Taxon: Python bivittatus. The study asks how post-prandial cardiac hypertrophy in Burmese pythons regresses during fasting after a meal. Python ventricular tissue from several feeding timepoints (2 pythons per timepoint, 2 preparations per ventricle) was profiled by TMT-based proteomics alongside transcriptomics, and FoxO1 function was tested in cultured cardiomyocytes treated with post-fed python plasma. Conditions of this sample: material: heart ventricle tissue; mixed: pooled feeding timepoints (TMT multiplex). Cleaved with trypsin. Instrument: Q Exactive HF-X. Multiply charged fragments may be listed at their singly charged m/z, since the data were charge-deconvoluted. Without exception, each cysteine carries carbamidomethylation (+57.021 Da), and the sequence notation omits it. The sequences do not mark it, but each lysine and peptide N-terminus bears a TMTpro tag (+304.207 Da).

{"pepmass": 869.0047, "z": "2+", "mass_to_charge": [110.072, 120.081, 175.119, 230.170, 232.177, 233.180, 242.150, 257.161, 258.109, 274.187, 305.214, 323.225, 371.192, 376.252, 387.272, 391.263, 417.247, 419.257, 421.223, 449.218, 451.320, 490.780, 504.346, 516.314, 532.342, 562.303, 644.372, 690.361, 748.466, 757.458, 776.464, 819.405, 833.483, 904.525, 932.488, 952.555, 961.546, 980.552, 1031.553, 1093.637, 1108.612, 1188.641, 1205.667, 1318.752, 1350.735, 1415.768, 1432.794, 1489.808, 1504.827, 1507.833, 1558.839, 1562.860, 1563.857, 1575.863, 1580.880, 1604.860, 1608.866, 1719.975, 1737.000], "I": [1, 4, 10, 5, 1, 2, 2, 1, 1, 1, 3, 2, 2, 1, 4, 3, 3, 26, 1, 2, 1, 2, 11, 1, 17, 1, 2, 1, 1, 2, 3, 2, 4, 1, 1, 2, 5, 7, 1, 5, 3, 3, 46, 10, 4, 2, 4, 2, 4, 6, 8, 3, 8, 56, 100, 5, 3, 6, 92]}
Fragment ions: 175.119: y1 +R, 274.187: y2 +V, 387.272: y3 +L, 516.314: y4 +E, 644.372: y5 +Q, 757.458: y6 +I, 904.525: y7 +F, 961.546: y8 +G, 1108.612: y9 +F, 1205.667: y10 +P, 1318.752: y11 +L, 419.257: b1 +N, 532.342: b2 +L, 776.464: b4 +PF, 833.483: b5 +G, 980.552: b6 +F, 1093.637: b7 +I, 1350.735: b9 +QE, 257.161: y2-NH3, 1188.641: y10-NH3, 391.263: a1, 504.346: a2, 748.466: a4, 952.555: a6, 1737.000: parent, 371.192: internal IQE, 449.218: internal PFGF, 562.303: internal PFGFI, 690.361: internal PFGFIQ, 120.081: Imm-F, 305.214: intact tag
Match: NLPFGFIQELVR
Probability: 0.99
Next best: none
PTMs: only the fixed ones | Molecular formula: C76[13C]7H130N18[15N]2O20 | Mass error: +0.2 ppm | Explained intensity: 54% | Bond coverage: 11 of 11 | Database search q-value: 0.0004 | Protein: Ubiquitin conjugation factor E4 B (UBE4B, A0A9F5IHG2) | Observed mass: 1735.995 Da | Order not fixed by the main ion series: none